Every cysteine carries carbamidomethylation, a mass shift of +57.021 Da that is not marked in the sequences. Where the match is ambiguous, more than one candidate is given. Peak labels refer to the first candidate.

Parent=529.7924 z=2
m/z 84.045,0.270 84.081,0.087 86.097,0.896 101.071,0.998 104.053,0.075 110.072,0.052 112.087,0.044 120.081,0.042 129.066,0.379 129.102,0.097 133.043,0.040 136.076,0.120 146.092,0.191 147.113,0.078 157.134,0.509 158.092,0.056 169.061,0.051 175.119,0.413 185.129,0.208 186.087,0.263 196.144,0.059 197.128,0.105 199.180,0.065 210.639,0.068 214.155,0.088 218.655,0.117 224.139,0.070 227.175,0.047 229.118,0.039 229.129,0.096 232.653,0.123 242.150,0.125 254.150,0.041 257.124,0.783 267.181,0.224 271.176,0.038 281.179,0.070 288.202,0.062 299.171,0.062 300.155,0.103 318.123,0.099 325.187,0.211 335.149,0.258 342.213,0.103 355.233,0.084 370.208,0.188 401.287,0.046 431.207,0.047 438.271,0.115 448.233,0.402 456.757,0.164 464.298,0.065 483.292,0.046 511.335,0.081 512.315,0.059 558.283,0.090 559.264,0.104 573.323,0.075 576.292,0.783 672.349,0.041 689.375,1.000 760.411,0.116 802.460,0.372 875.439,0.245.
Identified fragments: 175.119 is y1 +R, 335.149 is y2 +C, 448.233 is y3 +L, 576.292 is y4 +Q, 689.375 is y5 +L, 802.460 is y6 +L, 129.066 is b2 +AG, 257.124 is b3 +Q, 370.208 is b4 +L, 483.292 is b5 +L, 158.092 is y1-NH3, 318.123 is y2-NH3, 431.207 is y3-NH3, 558.283 is y4-H2O, 559.264 is y4-NH3, 672.349 is y5-NH3, 101.071 is a2, 229.129 is a3, 342.213 is a4, 186.087 is int. GQ, 199.180 is int. LL-CO, 214.155 is int. QL-CO, 227.175 is int. LL, 242.150 is int. QL, 299.171 is int. GQL, 355.233 is int. QLL, 84.045 is Imm-Q-NH3, 86.097 is Imm-L/I, 112.087 is Imm-R-NH3, 133.043 is Imm-C(cam)
Likeliest peptide: AGQLLQLCR
How sure: high
Modified residues: only the fixed ones | Calculated mass: 1057.5702 Da | Mass error: -0.0 ppm | Bond coverage: 7 of 8 | From protein: Complement C3 (LOC127354389, A0A8C4HN87) | Precursor neutral mass: 1057.570 Da | Order not fixed by the main ion series: A1-G2

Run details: The sample analysed here came from Dicentrarchus labrax. Recorded for this sample: material: liver; time: 85 days of feeding. The digestion used trypsin. Instrument | Q Exactive.